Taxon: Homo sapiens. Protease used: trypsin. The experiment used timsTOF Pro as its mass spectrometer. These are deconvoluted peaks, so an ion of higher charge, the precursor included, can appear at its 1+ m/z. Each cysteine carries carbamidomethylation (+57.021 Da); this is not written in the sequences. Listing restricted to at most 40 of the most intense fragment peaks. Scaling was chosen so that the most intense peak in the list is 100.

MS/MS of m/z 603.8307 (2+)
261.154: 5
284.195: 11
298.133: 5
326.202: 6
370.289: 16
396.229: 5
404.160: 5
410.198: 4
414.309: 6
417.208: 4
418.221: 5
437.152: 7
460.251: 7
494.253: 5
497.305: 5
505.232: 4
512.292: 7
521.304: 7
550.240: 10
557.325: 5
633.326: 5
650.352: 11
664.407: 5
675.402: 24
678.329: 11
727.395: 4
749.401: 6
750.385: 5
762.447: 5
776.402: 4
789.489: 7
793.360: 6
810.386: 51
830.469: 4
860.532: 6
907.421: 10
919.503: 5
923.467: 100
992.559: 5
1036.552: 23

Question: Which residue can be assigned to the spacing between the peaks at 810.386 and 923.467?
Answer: The gap is 113.081, which matches leucine or isoleucine (L/I), residue mass 113.084.

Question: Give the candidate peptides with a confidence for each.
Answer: GIILCEFINK [very strong]

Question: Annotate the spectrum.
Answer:
261.154 → y2
521.304 → y4
650.352 → y5
810.386 → y6
923.467 → y7
1036.552 → y8
284.195 → b3
633.326 → y5-17
793.360 → y6-17
437.152 → internal CEF

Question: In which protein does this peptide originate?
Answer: Calponin-1 (CNN1, P51911), residues 57 to 66.

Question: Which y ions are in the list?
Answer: y2, y4, y5, y6, y7 and y8.